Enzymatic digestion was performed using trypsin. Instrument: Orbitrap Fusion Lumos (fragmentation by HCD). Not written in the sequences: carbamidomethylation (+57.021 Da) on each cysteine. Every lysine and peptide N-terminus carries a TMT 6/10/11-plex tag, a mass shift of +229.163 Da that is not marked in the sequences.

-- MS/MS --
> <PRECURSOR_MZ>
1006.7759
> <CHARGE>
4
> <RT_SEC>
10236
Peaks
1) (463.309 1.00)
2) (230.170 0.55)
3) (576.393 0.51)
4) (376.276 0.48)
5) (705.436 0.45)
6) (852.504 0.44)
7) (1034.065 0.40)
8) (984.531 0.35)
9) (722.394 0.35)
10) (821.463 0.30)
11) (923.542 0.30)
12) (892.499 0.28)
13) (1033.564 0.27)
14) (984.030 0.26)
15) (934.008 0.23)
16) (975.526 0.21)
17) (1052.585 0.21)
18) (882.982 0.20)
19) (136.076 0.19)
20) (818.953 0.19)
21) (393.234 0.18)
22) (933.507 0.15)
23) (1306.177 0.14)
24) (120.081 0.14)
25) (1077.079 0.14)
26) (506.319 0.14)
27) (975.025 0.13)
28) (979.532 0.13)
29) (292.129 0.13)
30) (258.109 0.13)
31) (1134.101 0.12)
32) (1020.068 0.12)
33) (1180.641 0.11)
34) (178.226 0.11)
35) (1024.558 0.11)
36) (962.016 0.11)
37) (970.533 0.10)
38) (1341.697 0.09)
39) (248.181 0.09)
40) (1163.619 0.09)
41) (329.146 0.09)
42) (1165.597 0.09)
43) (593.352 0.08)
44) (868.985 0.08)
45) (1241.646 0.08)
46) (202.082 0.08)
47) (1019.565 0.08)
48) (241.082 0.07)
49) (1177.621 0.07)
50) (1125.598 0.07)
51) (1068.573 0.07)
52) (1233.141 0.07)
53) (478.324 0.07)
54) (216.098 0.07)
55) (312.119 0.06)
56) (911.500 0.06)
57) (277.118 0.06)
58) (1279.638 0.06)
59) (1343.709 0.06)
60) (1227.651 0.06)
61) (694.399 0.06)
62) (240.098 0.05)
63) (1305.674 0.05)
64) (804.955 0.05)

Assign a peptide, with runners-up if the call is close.
YLSEVASGENKQTTVSNSQQAYQEAFEISK
P(correct): 99%

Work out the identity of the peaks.
y2 = 463.309, cleaved tag = 230.170, y3 = 576.393, y1 = 376.276, y4 = 705.436, y5 = 852.504, b15²⁺ isotope = 1034.065, b14²⁺ isotope = 984.531, b4 = 722.394, b5 = 821.463, y6 = 923.542, b6 = 892.499, b15²⁺ = 1033.564, b14²⁺ = 984.030, b13²⁺ isotope = 934.008, b14-NH3²⁺ = 975.526, y7 = 1052.585, b12²⁺ = 882.982, immonium Y = 136.076, b11²⁺ = 818.953, b1 = 393.234, b13²⁺ = 933.507, b20²⁺ isotope = 1306.177, immonium F = 120.081, b16²⁺ = 1077.079, b2 = 506.319, b14-H2O²⁺ = 975.025, b7 = 979.532, int. YQ = 292.129, int. QE = 258.109, b17²⁺ = 1134.101, y8 = 1180.641, b15-H2O²⁺ = 1024.558, y8-NH3 = 1163.619, int. QEA = 329.146, b9 = 1165.597, b3 = 593.352, b19²⁺ = 1241.646, int. SN = 202.082, b18²⁺ = 1177.621, b17-NH3²⁺ = 1125.598, b16-NH3²⁺ = 1068.573, b19-NH3²⁺ = 1233.141, a2 = 478.324, int. SQ = 216.098, int. FE = 277.118, b10 = 1279.638, y9 = 1343.709, a4 = 694.399, int. QE-H2O = 240.098, b20²⁺ = 1305.674

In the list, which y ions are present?
y1, y2, y3, y4, y5, y6, y7, y8 and y9.

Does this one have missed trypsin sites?
1 in total, after K11.

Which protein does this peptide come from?
14-3-3 protein beta/alpha (Ywhab, Q9CQV8), residues 130 to 159.